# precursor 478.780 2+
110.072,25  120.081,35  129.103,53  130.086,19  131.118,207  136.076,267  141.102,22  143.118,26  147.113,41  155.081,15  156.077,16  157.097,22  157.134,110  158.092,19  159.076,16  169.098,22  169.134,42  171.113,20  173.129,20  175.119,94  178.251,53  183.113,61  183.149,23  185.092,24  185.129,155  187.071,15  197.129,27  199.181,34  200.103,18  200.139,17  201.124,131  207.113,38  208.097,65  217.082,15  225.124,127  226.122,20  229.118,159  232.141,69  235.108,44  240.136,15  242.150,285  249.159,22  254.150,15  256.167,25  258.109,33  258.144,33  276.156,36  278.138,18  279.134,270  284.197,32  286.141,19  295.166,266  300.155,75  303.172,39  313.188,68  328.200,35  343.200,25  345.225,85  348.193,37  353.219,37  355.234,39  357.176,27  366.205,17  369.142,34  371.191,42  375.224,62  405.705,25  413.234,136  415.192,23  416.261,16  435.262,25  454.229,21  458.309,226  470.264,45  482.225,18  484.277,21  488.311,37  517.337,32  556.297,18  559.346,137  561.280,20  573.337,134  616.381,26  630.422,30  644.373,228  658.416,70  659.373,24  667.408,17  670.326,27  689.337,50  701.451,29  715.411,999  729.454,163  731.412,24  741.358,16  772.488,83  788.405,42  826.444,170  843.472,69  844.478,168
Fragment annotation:
y1+ +R 175.12
y2+ +G 232.14
y3+ +L 345.23
y4+ +I 458.31
y5+ +D 573.34
y6+ +A 644.37
y7+ +A 715.41
y8+ +Q 843.47
b2+ +LQ 242.15
b3+ +A 313.19
y1-NH3+ 158.09
y3-NH3+ 328.20
y8-NH3+ 826.44
y8-H2O++ 413.23
b2-NH3+ 225.12
b5-NH3+ 482.23
precursor-NH3++ 470.26
internal-AAD 258.11
internal-ILG 284.20
internal-AADI 371.19
Suggested sequence: LQAADILGR - 0.99
Chemical formula: C41H73N13O13
Monoisotopic mass: 955.5451 Da
Intensity explained: 41%
Observed mass: 955.545 Da
Stretches of unproven order: none
Further peaks fit a co-eluting peptide: LDAVALVEK, 2+, precursor 479.28. Ions: y1+ 147.11, b2+ 229.12, y2+ 276.16, b3+ 300.16, y3+ 375.22, y4+ 488.31, y5+ 559.35, y6+ 658.42, y7+ 729.45, y8+ 844.48

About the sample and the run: Organism(s): Moorella thermoacetica ATCC 39073. Conditions of this sample: strain: ATCC 39073. Enzymatic digestion was performed using trypsin. Which instrument and fragmentation? Orbitrap Fusion Lumos and HCD.